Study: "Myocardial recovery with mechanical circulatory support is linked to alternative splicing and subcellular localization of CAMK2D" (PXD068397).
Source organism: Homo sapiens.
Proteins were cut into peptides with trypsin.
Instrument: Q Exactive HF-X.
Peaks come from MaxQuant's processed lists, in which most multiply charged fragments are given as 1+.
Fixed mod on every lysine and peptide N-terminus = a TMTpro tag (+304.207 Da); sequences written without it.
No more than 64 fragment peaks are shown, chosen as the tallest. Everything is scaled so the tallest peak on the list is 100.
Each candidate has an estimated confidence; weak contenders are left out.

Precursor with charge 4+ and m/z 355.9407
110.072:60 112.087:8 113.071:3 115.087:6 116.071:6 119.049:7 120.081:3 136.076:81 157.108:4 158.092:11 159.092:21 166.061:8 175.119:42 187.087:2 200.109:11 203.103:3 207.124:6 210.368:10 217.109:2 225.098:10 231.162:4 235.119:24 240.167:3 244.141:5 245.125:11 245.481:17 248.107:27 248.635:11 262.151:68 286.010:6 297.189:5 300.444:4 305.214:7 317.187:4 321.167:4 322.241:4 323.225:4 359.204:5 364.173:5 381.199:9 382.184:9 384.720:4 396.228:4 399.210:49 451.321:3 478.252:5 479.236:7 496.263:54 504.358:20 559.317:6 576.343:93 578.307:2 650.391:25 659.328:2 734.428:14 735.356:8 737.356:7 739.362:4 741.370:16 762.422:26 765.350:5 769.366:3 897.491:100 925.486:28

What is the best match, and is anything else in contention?
RDWYPHSR, probability 0.99

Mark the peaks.
imm. H 110.072
imm. R-17 112.087
imm. Y 136.076
y(1)-18 157.108
y(1)-17 158.092
imm. W 159.092
y(1) 175.119
y(3)^2 200.109
internal PH-28 207.124
internal HS 225.098
b(1)^2 231.162
internal PH 235.119
y(2)-18 244.141
y(2)-17 245.125
y(4)^2 248.635
y(2) 262.151
tag ion 305.214
y(3)-18 381.199
y(3)-17 382.184
y(3) 399.210
y(4)-18 478.252
y(4)-17 479.236
y(4) 496.263
b(2)-17 559.317
b(2) 576.343
y(5) 659.328
a(3) 734.428
b(3) 762.422
a(4) 897.491
b(4) 925.486

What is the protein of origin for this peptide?
Heat shock protein beta-1 (HSPB1, P04792), residues 20 to 27.